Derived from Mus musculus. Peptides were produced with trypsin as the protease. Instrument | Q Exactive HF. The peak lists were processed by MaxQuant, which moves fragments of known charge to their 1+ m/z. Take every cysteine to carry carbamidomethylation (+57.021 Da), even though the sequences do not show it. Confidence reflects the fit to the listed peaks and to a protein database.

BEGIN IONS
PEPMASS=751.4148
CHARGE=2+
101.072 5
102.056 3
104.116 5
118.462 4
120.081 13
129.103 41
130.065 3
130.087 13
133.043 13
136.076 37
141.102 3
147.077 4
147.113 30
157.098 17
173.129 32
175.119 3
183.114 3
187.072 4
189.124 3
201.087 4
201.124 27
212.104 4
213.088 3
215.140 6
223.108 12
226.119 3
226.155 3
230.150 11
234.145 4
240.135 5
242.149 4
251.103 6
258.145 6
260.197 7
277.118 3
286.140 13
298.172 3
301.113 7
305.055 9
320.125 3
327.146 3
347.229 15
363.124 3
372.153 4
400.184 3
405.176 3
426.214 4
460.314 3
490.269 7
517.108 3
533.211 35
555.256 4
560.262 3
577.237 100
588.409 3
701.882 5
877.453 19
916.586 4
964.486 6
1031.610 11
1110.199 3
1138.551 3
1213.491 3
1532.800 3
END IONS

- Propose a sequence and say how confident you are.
    VGENADSQIKLSIK | very strong

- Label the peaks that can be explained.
  - Imm-Q, 101.072
- Imm-E, 102.056
- a2, 129.103
- y1-NH3, 130.087
- y1, 147.113
- b2, 157.098
- a3, 258.145
- y2, 260.197
- b3, 286.140
- internal GEN, 301.113
- y3, 347.229
- internal GENA, 372.153
- b4, 400.184
- y4, 460.314
- y5, 588.409
- y13++, 701.882
- y8, 916.586
- y9, 1031.610

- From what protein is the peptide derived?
  Histone H1.0 (H1-0, P10922), residues 60 to 73; it is shared, with other genes numbering 1.